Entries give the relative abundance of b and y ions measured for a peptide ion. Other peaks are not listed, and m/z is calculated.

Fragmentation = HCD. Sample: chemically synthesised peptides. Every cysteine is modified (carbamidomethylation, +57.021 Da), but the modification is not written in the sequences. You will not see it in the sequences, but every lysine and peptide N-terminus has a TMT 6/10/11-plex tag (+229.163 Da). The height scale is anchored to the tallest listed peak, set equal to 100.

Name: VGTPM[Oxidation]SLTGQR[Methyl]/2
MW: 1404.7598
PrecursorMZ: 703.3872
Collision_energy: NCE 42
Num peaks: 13
189.135 100 y1
317.193 4 y2
329.239 72 b1
374.215 33 y3
386.260 61 b2
460.237 3 y8++
475.262 11 y4
487.308 95 b3
588.346 31 y5
675.378 21 y6
731.396 8 b5
818.428 7 b6
1077.536 3 y10

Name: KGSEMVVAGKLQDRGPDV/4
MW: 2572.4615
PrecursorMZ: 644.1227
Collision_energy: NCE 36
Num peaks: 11
430.766 75 b4++
496.286 75 b5++
543.289 50 y5
545.820 100 b6++
559.011 25 b10+++
595.354 50 b7++
630.873 50 b8++
639.392 25 b12+++
677.734 50 b13+++
692.891 25 y11++
742.425 25 y12++

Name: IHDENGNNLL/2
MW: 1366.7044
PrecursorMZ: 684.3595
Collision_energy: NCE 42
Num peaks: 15
132.102 6 y1
245.186 8 y2
343.254 71 b1
419.716 58 b5++
448.227 86 b6++
480.313 71 b2
505.249 28 b7++
530.293 2 y5
562.270 5 b8++
595.340 100 b3
724.383 27 b4
838.426 18 b5
895.447 15 b6
1009.490 14 b7
1123.533 5 b8

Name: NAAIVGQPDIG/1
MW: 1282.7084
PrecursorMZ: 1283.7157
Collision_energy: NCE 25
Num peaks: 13
344.213 3 b1
401.203 4 y4
415.250 5 b2
486.287 13 b3
529.262 1 y5
599.371 33 b4
685.352 2 y7
698.440 51 b5
755.461 15 b6
798.436 2 y8
883.520 100 b7
1095.600 20 b9
1208.684 17 b10

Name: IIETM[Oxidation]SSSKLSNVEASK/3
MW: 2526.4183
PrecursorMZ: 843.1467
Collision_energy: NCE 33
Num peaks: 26
343.254 100 b1
376.276 44 y1
456.338 44 b2
463.308 33 y2
534.345 56 y3
585.381 44 b3
663.387 56 y4
686.429 11 b4
717.440 22 y9++
726.413 22 b9++
760.956 22 y10++
762.456 22 y5
782.955 22 b10++
804.472 33 y11++
826.471 22 b11++
833.464 11 b5
847.988 33 y12++
876.499 100 y6
883.492 22 b12++
933.026 22 b13++
963.531 56 y7
972.030 22 y14++
997.548 22 b14++
1036.551 22 y15++
1076.615 22 y8
1093.093 33 y16++

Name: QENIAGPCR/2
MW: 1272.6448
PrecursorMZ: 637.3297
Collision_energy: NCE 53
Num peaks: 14
175.119 63 y1
335.150 5 y2
358.229 60 b1
432.202 9 y3
487.271 61 b2
489.224 16 y4
560.261 11 y5
601.314 100 b3
673.345 6 y6
714.398 17 b4
785.435 7 b5
787.388 6 y7
842.457 5 b6
916.431 2 y8

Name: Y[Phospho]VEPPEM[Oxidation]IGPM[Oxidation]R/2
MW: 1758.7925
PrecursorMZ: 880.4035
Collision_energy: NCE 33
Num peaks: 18
175.119 13 y1
419.207 3 y3
473.200 31 b1
476.229 9 y4
530.252 2 y9++
572.268 22 b2
589.313 3 y5
701.311 100 b3
736.348 4 y6
798.364 8 b4
962.443 1 y8
1024.459 12 b6
1059.496 15 y9
1171.494 3 b7
1188.539 2 y10
1284.578 5 b8
1287.607 2 y11
1341.600 3 b9

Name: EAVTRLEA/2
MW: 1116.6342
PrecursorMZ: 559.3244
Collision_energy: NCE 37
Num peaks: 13
219.098 5 y2
332.182 4 y3
359.213 37 b1
393.737 75 b5++
430.250 37 b2
450.279 10 b6++
488.283 5 y4
514.801 64 b7++
529.318 100 b3
589.330 9 y5
630.366 25 b4
688.399 16 y6
759.436 49 y7

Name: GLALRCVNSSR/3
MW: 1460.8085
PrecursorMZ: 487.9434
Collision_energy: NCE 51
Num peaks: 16
175.119 70 y1
262.151 13 y2
287.192 59 b1
349.183 11 y3
370.753 16 b5++
400.276 100 b2
450.768 4 b6++
463.226 18 y4
471.313 89 b3
500.302 2 b7++
531.777 1 y9++
557.324 3 b8++
562.294 10 y5
584.397 19 b4
722.325 15 y6
740.498 2 b5

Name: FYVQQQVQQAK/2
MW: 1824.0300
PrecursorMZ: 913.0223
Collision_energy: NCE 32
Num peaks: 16
376.276 100 y1
377.239 23 b1
447.313 29 y2
540.302 30 b2
575.371 14 y3
639.370 25 b3
703.430 23 y4
767.429 22 b4
802.498 8 y5
895.488 32 b5
930.557 11 y6
1023.546 18 b6
1058.616 11 y7
1122.615 12 b7
1186.674 12 y8
1285.743 10 y9

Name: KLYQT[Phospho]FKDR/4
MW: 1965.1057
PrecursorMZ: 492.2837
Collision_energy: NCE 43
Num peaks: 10
175.119 100 y1
290.146 6 y2
294.218 25 b1++
324.206 2 y3++
350.760 35 b2++
397.740 14 y4++
432.291 45 b3++
496.321 18 b4++
559.663 5 b7+++
794.472 2 y4